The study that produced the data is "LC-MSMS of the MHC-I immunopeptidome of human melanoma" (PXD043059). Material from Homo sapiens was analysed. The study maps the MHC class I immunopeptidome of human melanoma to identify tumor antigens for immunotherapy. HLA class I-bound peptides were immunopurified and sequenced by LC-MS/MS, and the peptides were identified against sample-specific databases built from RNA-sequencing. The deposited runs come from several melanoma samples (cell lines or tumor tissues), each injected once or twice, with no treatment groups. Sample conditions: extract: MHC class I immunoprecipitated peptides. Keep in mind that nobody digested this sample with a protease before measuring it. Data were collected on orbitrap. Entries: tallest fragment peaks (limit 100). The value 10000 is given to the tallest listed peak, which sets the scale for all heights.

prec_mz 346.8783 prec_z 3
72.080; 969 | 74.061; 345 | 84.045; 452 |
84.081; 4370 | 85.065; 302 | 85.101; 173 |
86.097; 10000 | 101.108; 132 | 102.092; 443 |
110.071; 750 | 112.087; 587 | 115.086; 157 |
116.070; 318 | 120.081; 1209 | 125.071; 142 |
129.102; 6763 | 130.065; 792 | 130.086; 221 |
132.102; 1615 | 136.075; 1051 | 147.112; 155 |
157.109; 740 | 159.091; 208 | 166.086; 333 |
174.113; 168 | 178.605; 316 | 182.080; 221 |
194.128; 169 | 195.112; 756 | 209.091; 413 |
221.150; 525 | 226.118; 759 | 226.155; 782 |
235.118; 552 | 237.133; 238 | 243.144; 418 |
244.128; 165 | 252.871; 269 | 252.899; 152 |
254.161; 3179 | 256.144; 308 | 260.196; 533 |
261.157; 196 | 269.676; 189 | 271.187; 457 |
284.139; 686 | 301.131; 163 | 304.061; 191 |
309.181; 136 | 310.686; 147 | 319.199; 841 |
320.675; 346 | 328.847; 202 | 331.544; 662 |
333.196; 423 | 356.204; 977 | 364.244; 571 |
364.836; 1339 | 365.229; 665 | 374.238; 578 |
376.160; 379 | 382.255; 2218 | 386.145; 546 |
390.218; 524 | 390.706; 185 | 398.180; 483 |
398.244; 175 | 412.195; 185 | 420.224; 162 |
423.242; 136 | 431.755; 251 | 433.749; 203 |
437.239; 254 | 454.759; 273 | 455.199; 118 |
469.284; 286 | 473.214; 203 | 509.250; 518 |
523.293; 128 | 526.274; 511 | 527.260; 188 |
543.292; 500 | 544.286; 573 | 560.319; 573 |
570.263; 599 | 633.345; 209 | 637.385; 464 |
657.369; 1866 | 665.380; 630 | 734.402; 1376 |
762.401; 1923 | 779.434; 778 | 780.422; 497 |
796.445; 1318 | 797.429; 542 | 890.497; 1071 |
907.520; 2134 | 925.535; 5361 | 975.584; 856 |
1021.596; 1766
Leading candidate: RPKPWNKL, secure
Molecular formula: C49H79N15O10; Theoretical neutral mass: 1037.6134 Da; Precursor mass error: -0.3 ppm; Protein: Homeobox protein cut-like 1 (CUX1, P39880); Organism: Homo sapiens; Precursor neutral mass: 1037.613 Da; Residues whose order the peaks leave open: R1-P2
Matched peaks: 84.081 K-NH3 immonium; 86.097 L/I immonium; 101.108 K immonium; 112.087 R-NH3 immonium; 132.102 y1; 159.091 W immonium; 237.133 b2-NH3; 254.161 b2; 260.196 y2; 320.675 y5-NH3++; 333.196 b5++; 364.244 b3-H2O; 365.229 b3-NH3; 374.238 y3; 382.255 b3; 390.218 b6++; 398.180 internal PWN; 526.274 internal KPWN; 543.292 y4-NH3; 560.319 y4; 657.369 y5; 665.380 b5; 762.401 b6-NH3; 779.434 b6; 890.497 b7-NH3; 907.520 b7